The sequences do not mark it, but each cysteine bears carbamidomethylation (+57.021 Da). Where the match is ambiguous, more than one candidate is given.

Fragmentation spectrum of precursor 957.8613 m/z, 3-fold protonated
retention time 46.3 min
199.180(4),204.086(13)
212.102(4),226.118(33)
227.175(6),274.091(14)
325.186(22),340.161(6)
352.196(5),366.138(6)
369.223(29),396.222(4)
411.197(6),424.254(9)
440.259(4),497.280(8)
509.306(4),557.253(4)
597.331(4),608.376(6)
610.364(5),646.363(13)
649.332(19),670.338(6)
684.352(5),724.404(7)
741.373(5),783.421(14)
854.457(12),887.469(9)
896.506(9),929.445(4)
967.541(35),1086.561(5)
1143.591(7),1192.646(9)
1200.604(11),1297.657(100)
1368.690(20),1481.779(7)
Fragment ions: 369.223 (y3), 440.259 (y4), 497.280 (y5), 610.364 (y6), 724.404 (y7), 887.469 (y8), 1086.561 (y11), 1143.591 (y12), 1200.604 (y13), 1297.657 (y14), 649.332 (y14(2+)), 1368.690 (y15), 1481.779 (y16), 227.175 (b2), 684.352 (b6), 783.421 (b7), 896.506 (b8), 967.541 (b9), 1192.646 (b11), 352.196 (y3-NH3), 199.180 (a2), 212.102 (int PGG), 226.118 (int PQ), 325.186 (int PQV), 340.161 (int PGGGA), 396.222 (int APQV), 411.197 (int PGGGAA), 424.254 (int PQVV), 608.376 (int PQVVLA)
Rank 1: LLAEQEVLAPQVVLAPGGGAAYNLGAPPR (prob. 99%)
Theoretical neutral mass: 2870.5654 Da
Error: -1.2 ppm
Bond coverage: 18 of 28
From protein: Lysosomal alpha-mannosidase (MAN2B1, O00754)
Organism: Homo sapiens
Measured neutral mass: 2870.562 Da
Order not shown by the fragments: A3-E6, P10-Q11, G19-A21, P27-R29

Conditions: Sampled organism(s): Homo sapiens. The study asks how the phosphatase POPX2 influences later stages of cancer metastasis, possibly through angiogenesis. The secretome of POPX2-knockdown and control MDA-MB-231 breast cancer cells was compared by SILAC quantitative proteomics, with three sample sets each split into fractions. Recorded for this sample: strain: MDA-MB-231; material: conditioned medium (secretome); method: SILAC, Q Exactive. The peptides result from digestion with trypsin. Fragmentation used: HCD.